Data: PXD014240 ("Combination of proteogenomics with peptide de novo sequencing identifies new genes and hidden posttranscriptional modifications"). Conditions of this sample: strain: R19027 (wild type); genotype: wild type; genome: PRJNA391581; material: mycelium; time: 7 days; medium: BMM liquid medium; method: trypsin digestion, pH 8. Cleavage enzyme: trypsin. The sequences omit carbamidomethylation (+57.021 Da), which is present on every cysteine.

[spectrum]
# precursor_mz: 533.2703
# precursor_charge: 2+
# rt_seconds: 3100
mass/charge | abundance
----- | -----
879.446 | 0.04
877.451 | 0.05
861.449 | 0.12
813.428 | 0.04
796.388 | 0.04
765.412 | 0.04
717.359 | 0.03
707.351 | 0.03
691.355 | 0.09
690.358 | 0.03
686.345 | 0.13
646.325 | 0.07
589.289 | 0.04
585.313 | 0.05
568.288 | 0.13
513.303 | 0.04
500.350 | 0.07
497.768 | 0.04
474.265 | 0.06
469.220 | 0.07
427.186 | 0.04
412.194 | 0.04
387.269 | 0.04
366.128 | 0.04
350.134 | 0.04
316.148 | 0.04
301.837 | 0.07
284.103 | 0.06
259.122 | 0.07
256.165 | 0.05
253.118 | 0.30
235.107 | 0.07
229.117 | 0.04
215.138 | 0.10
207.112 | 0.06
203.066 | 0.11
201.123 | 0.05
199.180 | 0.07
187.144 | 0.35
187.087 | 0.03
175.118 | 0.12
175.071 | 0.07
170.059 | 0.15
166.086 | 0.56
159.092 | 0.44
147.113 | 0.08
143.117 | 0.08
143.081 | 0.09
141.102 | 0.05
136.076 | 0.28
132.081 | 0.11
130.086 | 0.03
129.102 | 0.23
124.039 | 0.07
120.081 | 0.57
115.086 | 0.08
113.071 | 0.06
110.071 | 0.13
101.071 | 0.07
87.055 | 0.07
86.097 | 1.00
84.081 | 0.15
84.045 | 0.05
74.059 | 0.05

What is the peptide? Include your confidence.
WNKGVLDSF (confidence 0.99)

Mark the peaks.
86.097: immonium L/I, 120.081: immonium F, 166.086: y(1), 159.092: immonium W, 253.118: y(2), 84.081: immonium K-NH3, 568.288: b(5)-NH3, 861.449: y(8)-H2O, 203.066: internal DS, 469.220: b(4)-NH3, 87.055: immonium N, 175.071: internal DS-CO, 235.107: y(2)-H2O, 284.103: b(2)-NH3, 201.123: internal LD-CO, 585.313: b(5), 813.428: b(7), 229.117: internal LD, 316.148: internal LDS, 412.194: b(3)-NH3, 350.134: y(3)-H2O, 765.412: y(7)